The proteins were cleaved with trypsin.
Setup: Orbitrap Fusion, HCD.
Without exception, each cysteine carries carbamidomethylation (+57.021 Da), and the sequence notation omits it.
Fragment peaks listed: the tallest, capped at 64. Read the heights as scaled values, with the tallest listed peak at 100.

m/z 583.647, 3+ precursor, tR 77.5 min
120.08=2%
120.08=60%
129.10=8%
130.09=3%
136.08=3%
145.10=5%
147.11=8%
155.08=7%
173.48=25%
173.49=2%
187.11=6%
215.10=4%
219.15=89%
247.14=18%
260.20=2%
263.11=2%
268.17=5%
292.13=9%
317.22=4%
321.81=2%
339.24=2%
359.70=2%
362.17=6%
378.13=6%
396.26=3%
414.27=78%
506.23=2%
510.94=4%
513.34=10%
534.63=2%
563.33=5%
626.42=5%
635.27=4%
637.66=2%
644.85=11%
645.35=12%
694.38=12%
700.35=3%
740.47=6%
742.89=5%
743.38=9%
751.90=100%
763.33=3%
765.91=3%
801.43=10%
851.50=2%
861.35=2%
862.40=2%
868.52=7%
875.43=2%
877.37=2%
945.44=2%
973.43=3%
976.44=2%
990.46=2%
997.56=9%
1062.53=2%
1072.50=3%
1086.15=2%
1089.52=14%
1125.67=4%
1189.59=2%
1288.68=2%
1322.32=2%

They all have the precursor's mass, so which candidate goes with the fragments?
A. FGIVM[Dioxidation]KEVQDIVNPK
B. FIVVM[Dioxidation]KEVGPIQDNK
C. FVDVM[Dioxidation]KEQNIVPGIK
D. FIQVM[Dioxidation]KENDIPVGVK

Answer: C
The b and y ion matches total 2 for A, 2 for B, 18 for C and 2 for D.

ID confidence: 90%
Ion assignments: Imm-F (120.08); y1-H2O (129.10); y1-NH3 (130.09); y1 (147.11); internal PG (155.08); internal VD-CO (187.11); internal VD (215.10); a2 (219.15); b2 (247.14); y2 (260.20); internal VM[Dioxidation] (263.11); internal PGI (268.17); internal M[Dioxidation]K (292.13); y3 (317.22); b3 (362.17); internal DVM[Dioxidation] (378.13); y4-H2O (396.26); y4 (414.27); internal DVM[Dioxidation]K (506.23); y5 (513.34); y14(3+) (534.63); y10(2+) (563.33); y6 (626.42); y11(2+) (644.85); y11(2+) isotope (645.35); y12(2+) (694.38); y7 (740.47); y13-H2O(2+) (742.89); y13-NH3(2+) (743.38); y13(2+) (751.90); y14(2+) (801.43); y8-NH3 (851.50); y8 (868.52); y9 (997.56); y10 (1125.67); y11 (1288.68)